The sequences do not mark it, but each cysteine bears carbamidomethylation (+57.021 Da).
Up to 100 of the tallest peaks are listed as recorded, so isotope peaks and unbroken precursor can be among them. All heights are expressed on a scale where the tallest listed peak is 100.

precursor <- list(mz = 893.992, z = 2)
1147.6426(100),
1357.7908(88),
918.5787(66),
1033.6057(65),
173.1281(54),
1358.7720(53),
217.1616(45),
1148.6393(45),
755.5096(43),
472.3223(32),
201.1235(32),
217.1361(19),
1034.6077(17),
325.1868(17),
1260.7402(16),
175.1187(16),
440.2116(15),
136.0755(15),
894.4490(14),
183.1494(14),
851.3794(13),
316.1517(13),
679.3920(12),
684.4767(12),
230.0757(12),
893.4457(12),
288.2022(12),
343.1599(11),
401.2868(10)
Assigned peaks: 1147.6426 -> y_10 | 1357.7908 -> y_12 | 918.5787 -> y_8 | 1033.6057 -> y_9 | 173.1281 -> a_2 | 1148.6393 -> y_10 isotope | 755.5096 -> y_7 | 472.3223 -> y_4 | 201.1235 -> b_2 | 1034.6077 -> y_9 isotope | 325.1868 -> int(NPL) | 1260.7402 -> y_11 | 175.1187 -> y_1 | 440.2116 -> int(IDNP) | 136.0755 -> immonium Y | 851.3794 -> b_8-H2O | 316.1517 -> b_3 | 679.3920 -> y_12++ | 684.4767 -> y_6 | 230.0757 -> int(DN) | 288.2022 -> y_2 | 343.1599 -> int(IDN) | 401.2868 -> y_3
Proposed sequence: SIDNPLNDYALVALLR (prob. 0.99)
Modified residues: none
Elemental formula: C80H131N21O25
Protein's organism: Streptococcus mutans
Measured neutral mass: 1785.969 Da

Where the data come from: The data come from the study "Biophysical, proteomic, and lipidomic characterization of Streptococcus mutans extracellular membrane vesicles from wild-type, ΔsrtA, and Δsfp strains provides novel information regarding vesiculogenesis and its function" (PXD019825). The biological material was derived from Streptococcus mutans serotype C. Conditions of this sample: material: cytoplasmic membrane; medium: Terleckyj defined medium; genotype: sfp deletion. Cleavage enzyme: trypsin. The instrument in this experiment was Q Exactive HF.